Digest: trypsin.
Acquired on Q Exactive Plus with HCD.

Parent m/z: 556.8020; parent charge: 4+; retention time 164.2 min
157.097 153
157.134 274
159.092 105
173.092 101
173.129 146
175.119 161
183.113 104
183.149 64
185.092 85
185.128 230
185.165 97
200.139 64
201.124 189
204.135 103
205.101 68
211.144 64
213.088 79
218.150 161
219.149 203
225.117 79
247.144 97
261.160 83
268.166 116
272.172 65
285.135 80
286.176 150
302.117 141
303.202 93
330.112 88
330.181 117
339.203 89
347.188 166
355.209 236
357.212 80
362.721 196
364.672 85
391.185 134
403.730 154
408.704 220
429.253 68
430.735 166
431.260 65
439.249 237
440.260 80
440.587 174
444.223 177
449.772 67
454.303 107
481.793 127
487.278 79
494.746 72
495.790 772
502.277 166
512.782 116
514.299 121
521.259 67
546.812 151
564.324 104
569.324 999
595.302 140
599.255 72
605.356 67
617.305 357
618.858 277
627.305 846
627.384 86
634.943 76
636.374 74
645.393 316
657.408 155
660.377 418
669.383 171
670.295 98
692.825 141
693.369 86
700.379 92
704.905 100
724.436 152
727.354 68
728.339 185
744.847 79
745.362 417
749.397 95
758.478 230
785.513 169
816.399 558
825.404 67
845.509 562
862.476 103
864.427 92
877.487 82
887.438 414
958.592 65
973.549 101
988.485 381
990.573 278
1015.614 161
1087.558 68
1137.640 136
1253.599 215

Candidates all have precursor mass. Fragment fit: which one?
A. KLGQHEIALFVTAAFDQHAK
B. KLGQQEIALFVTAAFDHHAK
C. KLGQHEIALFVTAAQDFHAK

The answer is C. Ion types: b and y; matched: 23 for A, 4 for B and 25 for C.

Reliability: 99%
Assigned peaks: 157.13 (int(IA-CO)), 173.09 (int(TA)), 185.13 (int(IA)), 200.14 (y2-H2O), 201.12 (y2-NH3), 218.15 (y2), 219.15 (int(FV-CO)), 247.14 (int(FV)), 261.16 (int(LF)), 285.14 (int(FH)), 347.19 (b6(2+)), 355.21 (y3), 364.67 (y6-NH3(2+)), 403.73 (b7(2+)), 408.70 (y7(2+)), 430.74 (b8-NH3(2+)), 439.25 (b8(2+)), 444.22 (y8(2+)), 487.28 (b9-NH3(2+)), 494.75 (y9(2+)), 495.79 (b9(2+)), 502.28 (y4), 564.32 (b5), 569.32 (b10(2+)), 617.31 (y5), 618.86 (b11(2+)), 660.38 (b12-H2O(2+)), 669.38 (b12(2+)), 693.37 (b6), 704.91 (b13(2+)), 727.35 (y6-H2O), 728.34 (y6-NH3), 745.36 (y6), 816.40 (y7), 877.49 (b8), 887.44 (y8), 973.55 (b9-NH3), 988.49 (y9), 990.57 (b9), 1087.56 (y10), 1137.64 (b10)